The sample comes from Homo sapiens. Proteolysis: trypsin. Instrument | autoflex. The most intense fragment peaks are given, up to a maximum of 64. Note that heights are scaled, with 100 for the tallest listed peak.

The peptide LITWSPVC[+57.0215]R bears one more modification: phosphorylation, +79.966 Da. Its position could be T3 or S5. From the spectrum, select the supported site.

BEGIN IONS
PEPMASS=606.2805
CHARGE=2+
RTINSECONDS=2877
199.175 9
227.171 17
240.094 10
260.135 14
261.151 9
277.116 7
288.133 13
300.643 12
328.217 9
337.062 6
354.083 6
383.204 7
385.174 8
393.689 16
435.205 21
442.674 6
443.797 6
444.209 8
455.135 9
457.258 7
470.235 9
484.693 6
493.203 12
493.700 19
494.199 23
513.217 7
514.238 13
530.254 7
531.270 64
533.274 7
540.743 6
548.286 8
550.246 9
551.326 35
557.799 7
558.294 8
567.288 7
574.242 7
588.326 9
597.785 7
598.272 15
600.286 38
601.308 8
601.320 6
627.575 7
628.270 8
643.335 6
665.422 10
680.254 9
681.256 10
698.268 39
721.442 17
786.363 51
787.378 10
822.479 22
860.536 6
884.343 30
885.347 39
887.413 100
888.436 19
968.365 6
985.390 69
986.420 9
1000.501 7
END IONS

The ion evidence from b3 at 328.217, y5 at 698.268 and y6 at 884.343 matches a modified S5 and not a modification on T3. The modification is assigned to S5: LITWS[+79.9663]PVC[+57.0215]R.

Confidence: 99%
Fragment matches: 199.175 is a2 | 227.171 is b2 | 288.133 is int TW | 300.643 is y5-H3PO4++ | 328.217 is b3 | 354.083 is int WS[+79.9663] | 393.689 is y6-H3PO4++ | 442.674 is y6++ | 444.209 is y7-H3PO4++ | 484.693 is y7-NH3++ | 493.203 is y7++ | 514.238 is y4-NH3 | 531.270 is y4 | 540.743 is y8-H2O++ | 600.286 is y5-H3PO4 | 680.254 is y5-H2O | 698.268 is y5 | 786.363 is y6-H3PO4 | 884.343 is y6 | 887.413 is y7-H3PO4 | 968.365 is y7-NH3 | 985.390 is y7 | 1000.501 is y8-H3PO4